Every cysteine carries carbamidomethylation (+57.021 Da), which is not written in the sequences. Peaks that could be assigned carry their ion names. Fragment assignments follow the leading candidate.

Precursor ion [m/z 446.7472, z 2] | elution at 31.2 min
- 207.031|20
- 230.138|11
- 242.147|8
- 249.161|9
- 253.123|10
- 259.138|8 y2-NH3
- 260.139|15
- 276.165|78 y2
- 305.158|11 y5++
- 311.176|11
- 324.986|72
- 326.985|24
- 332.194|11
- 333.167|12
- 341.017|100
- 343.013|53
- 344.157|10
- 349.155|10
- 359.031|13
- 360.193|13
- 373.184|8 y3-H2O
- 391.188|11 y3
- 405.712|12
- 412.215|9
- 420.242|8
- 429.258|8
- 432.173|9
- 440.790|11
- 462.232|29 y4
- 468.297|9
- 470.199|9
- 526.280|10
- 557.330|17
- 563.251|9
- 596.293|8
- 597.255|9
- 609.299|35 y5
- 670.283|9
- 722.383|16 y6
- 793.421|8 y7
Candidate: VAIFADTR
Match confidence: almost certain
Formula: C40H65N11O12; Calculated mass: 891.4814 Da; Error: -1.8 ppm; Explained intensity: 28%; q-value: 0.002; Measured neutral mass: 891.480 Da; Residues the ladder does not order: T7-R8

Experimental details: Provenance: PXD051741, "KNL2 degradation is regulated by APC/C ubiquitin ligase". organism=Arabidopsis thaliana. Proteolysis: trypsin. The peptides were measured on maXis.